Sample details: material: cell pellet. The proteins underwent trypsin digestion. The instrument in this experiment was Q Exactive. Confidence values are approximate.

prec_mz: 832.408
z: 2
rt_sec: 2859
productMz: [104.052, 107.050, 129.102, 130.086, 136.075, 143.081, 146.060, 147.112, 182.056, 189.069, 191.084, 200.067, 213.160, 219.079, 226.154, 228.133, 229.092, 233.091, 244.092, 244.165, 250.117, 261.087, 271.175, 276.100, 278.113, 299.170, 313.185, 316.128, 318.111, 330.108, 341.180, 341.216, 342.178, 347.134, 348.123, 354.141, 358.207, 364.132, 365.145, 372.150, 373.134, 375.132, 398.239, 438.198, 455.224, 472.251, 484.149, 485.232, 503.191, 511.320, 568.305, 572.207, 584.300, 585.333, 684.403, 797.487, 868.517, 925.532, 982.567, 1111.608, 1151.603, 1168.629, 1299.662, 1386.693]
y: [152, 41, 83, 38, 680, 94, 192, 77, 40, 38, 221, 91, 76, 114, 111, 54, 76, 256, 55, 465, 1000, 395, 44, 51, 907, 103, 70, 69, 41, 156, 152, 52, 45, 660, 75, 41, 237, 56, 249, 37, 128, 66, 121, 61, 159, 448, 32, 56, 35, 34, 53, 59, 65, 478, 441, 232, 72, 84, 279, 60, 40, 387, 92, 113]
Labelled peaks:
* 104.052 = imm M
* 129.102 = y1-18
* 130.086 = y1-17
* 136.075 = imm Y
* 147.112 = y1
* 189.069 = internal-MG
* 191.084 = internal-SM-28
* 213.160 = internal-IV
* 219.079 = internal-SM
* 226.154 = y2-18
* 228.133 = internal-IN
* 229.092 = internal-NN
* 244.092 = internal-GEG
* 244.165 = y2
* 250.117 = a2
* 261.087 = b2-17
* 276.100 = internal-SMG
* 278.113 = b2
* 299.170 = internal-GGAI
* 318.111 = internal-MGE
* 341.180 = y3-17
* 341.216 = internal-GAIV
* 342.178 = internal-INN
* 347.134 = b3-18
* 358.207 = y3
* 365.145 = b3
* 375.132 = internal-MGEG
* 455.224 = y4-17
* 472.251 = y4
* 568.305 = y5-17
* 585.333 = y5
* 684.403 = y6
* 797.487 = y7
* 868.517 = y8
* 982.567 = y10
* 1111.608 = y11
* 1151.603 = y12-17
* 1168.629 = y12
* 1299.662 = y13
* 1386.693 = y14
Possible peptides: {"NYSMGEGGAIVINNPK": "99%"}
Modified residues: none
Elemental formula: C71H114N20O24S
Explained intensity: 82%
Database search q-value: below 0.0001
Neutral mass: 1662.801 Da